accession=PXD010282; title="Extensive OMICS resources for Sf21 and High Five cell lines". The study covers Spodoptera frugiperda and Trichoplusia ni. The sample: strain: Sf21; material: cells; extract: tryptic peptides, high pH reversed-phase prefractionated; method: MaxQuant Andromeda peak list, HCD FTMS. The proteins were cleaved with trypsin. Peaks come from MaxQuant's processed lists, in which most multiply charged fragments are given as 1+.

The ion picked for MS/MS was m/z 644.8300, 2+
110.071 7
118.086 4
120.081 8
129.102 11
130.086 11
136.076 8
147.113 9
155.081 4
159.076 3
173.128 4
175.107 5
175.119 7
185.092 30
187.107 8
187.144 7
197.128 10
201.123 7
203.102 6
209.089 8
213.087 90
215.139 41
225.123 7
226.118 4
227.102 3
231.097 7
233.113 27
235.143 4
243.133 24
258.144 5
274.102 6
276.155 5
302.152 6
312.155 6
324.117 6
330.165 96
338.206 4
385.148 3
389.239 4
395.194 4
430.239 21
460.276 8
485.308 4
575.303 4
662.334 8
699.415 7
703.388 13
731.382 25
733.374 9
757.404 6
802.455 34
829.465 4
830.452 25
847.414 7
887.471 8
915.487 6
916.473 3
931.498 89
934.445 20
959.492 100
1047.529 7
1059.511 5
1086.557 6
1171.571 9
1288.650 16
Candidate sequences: {"TTARPGFVEPDV": "99%"}
Modified residues: none
Molecular formula: C57H89N15O19
Theoretical neutral mass: 1287.6459 Da
Precursor mass error: -0.4 ppm
Share of listed intensity explained: 55%
Backbone bonds with an ion: 7 of 11
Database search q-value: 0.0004
Residues the ladder does not order: A3-R4, P5-F7
Peak annotations: 118.086 -> y(1), 233.113 -> y(2), 330.165 -> y(3), 1086.557 -> y(10), 203.102 -> b(2), 430.239 -> b(4), 731.382 -> b(7), 830.452 -> b(8), 959.492 -> b(9), 1171.571 -> b(11), 312.155 -> y(3)-H2O, 185.092 -> b(2)-H2O, 175.107 -> a(2), 703.388 -> a(7), 802.455 -> a(8), 931.498 -> a(9), 1288.650 -> precursor, 302.152 -> int PGF, 120.081 -> imm F